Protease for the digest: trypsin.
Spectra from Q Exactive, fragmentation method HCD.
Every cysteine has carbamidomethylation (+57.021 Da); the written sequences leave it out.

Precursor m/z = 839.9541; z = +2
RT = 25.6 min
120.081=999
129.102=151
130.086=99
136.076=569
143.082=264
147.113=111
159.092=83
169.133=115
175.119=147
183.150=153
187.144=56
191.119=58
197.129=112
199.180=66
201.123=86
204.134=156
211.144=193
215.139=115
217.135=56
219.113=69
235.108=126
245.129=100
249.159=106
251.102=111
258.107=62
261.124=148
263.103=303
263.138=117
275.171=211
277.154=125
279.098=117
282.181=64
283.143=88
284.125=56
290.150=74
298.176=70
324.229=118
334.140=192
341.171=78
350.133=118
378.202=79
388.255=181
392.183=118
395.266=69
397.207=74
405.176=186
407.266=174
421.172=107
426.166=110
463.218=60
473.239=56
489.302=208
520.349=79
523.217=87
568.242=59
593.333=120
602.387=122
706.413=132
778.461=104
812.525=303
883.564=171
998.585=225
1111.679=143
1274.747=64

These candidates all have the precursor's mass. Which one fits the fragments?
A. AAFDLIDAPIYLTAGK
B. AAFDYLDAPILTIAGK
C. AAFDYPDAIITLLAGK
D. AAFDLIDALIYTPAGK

The answer is B, AAFDYLDAPILTIAGK.

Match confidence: 0.99
Annotated peaks:
immonium F	120.081
y1-H2O	129.102
y1-NH3	130.086
immonium Y	136.076
b2	143.082
y1	147.113
int. PI-CO	183.150
int. LT-CO	187.144
int. AF-CO	191.119
int. LT-H2O	197.129
y2	204.134
int. PI	211.144
int. LT	215.139
int. AF	219.113
int. FD-CO	235.108
int. YL-CO	249.159
int. DY-CO	251.102
int. FD	263.103
y3	275.171
int. YL	277.154
int. DY	279.098
int. API	282.181
int. DAP	284.125
b3	290.150
int. PIL	324.229
int. AFD	334.140
y4	388.255
int. DYL	392.183
int. APIL	395.266
int. LDAP	397.207
b4	405.176
int. FDY	426.166
int. YLDA	463.218
y5	489.302
b5	568.242
y6	602.387
y8	812.525
y9	883.564
y10	998.585
y11	1111.679
y12	1274.747